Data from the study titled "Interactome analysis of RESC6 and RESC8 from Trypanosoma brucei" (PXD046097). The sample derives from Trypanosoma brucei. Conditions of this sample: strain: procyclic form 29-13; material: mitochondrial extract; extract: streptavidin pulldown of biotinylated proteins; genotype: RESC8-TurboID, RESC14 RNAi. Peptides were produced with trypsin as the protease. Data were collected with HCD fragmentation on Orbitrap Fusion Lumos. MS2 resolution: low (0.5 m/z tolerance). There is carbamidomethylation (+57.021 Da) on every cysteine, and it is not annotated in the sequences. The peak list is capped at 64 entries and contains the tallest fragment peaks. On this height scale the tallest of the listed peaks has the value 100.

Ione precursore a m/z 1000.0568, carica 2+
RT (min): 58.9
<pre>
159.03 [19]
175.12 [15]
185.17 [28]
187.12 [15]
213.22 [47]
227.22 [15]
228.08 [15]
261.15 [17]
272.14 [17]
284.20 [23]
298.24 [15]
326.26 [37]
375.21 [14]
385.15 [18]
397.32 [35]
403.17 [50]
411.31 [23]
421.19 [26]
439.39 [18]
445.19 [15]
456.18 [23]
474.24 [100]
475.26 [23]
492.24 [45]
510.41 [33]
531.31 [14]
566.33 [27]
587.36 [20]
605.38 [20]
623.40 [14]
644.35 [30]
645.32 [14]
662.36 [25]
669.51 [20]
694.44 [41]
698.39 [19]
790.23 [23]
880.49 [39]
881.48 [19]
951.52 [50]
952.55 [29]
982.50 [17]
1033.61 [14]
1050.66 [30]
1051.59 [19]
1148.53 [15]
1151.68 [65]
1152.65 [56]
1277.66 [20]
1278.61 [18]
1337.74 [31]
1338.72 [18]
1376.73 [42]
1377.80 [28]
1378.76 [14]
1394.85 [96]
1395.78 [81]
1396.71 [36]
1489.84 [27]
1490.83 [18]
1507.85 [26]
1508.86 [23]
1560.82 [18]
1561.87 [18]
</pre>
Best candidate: VLILAIVEDDEATKVENK, very high
Modifications: none
Error: +5.3 ppm
Intensity explained: 25%
Cleavages seen: 9 of 17
Neutral mass: 1998.099 Da
Stretches of unproven order: V1-L2, D10-E16, N17-K18
Peak annotations: a2 = 185.17; b2 = 213.22; y2 = 261.15; a3 = 298.24; b3 = 326.26; a4 = 411.31; b4 = 439.39; b5 = 510.41; b6 = 623.40; y9 = 1033.61; y10 = 1148.53; y11 = 1277.66; y11 13C = 1278.61; y12 = 1376.73; y12 13C = 1377.80; y13 = 1489.84; y13 13C = 1490.83; y14 = 1560.82; y14 13C = 1561.87